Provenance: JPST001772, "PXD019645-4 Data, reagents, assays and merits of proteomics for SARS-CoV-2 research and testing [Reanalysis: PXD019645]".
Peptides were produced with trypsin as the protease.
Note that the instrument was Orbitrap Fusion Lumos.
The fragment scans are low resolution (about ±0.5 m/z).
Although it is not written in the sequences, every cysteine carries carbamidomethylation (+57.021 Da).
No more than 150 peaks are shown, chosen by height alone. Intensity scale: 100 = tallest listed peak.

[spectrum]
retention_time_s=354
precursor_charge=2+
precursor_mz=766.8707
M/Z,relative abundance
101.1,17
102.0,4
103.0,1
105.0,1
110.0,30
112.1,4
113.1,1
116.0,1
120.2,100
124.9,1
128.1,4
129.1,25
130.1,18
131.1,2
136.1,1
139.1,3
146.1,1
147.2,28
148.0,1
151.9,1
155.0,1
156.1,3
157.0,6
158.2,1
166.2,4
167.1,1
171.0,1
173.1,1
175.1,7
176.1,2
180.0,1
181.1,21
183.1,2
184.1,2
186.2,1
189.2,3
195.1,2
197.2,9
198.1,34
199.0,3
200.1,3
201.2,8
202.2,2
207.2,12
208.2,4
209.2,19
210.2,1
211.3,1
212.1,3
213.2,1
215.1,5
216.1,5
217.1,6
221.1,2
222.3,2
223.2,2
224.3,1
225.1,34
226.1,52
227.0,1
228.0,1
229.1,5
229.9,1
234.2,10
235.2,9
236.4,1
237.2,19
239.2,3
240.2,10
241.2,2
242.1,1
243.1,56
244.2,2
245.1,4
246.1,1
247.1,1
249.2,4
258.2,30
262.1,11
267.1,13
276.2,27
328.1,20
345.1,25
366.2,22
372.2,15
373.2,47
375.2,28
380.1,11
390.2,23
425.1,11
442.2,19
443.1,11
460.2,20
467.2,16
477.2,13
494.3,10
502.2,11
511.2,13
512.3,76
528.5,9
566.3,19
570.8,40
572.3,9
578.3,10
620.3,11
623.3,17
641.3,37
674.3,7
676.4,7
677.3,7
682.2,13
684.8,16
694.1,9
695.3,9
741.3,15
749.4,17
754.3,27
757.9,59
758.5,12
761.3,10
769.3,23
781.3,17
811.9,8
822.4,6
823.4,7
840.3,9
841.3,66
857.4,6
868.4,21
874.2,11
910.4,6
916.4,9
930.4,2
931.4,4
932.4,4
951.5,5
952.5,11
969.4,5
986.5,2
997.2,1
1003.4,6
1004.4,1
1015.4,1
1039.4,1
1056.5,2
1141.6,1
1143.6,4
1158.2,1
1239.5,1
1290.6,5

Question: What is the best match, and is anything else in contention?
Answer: QNFSSQSLEHVEK (99%)

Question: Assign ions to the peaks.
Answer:
mz,ion
101.1,a1
110.0,imm(H)
120.2,imm(F)
129.1,y1-H2O
147.2,y1
215.1,a2
225.1,b2-H2O
226.1,b2-NH3
243.1,b2
258.2,y2-H2O
276.2,y2
372.2,b3-H2O
373.2,b3-NH3
375.2,y3
390.2,b3
460.2,b4-NH3
477.2,b4
494.3,y4-H2O
512.3,y4
572.3,y10²⁺
623.3,y5-H2O
641.3,y5
674.3,b6-H2O
754.3,y6
757.9,precursor-H2O²⁺
761.3,b7-H2O
823.4,y7-H2O
841.3,y7
951.5,y8-H2O
952.5,y8-NH3
969.4,y8
1003.4,b9-H2O
1056.5,y9
1143.6,y10
1290.6,y11

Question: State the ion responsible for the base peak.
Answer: The peak at m/z 120.2 belongs to imm(F), i.e. the immonium ion of phenylalanine.

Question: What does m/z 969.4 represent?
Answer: m/z 969.4 is due to y8, that is, the last 8 residues (QSLEHVEK), charge 1+.